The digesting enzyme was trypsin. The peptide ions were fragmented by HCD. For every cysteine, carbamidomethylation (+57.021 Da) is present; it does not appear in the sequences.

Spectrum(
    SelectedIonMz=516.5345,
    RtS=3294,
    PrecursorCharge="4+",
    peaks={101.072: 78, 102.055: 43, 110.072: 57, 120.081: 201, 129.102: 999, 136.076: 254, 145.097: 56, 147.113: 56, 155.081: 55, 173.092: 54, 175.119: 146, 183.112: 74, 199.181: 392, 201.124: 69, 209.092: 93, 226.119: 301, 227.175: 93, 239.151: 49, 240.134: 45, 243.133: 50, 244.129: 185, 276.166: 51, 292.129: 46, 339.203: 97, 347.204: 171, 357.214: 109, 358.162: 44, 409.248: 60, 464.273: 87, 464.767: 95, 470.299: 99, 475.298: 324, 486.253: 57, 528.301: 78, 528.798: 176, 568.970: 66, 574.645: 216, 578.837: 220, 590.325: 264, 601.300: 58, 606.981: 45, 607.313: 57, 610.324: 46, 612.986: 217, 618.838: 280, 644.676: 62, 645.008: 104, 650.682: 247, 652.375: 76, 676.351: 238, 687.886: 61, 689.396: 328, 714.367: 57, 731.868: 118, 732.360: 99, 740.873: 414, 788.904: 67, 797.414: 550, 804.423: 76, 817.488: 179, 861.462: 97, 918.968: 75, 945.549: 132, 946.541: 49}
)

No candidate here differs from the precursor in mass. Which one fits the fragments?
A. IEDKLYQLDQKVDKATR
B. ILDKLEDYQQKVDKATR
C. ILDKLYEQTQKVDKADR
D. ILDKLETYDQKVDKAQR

B
Tally of matched b and y ions: 13 for A, 20 for B, 10 for C and 12 for D.

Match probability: 99%
Fragment assignments: y13++ at 797.414 | y12++ at 740.873 | a2 at 199.181 | y6 at 689.396 | y4 at 475.298 | y10++ at 618.838 | y5 at 590.325 | imm Y at 136.076 | y16+++ at 650.682 | y11++ at 676.351 | y15+++ at 612.986 | y14+++ at 574.645 | int DK at 244.129 | y7 at 817.488 | y9-NH3++ at 528.798 | y3 at 347.204 | y1 at 175.119 | y8 at 945.549 | y12-H2O++ at 731.868 | int LDK at 357.214 | y12-NH3++ at 732.360 | b4 at 470.299 | y14++ at 861.462 | y8-NH3++ at 464.767 | b2 at 227.175 | y8-H2O++ at 464.273 | y9-H2O++ at 528.301 | imm Q at 101.072 | y15++ at 918.968 | y13-NH3++ at 788.904 | y7++ at 409.248 | int DKLE at 486.253 | int AT-CO at 145.097 | int AT-H2O at 155.081 | int AT at 173.092 | y2 at 276.166 | int LE at 243.133 | int YQ at 292.129 | y10-NH3++ at 610.324 | int LED at 358.162 | imm E at 102.055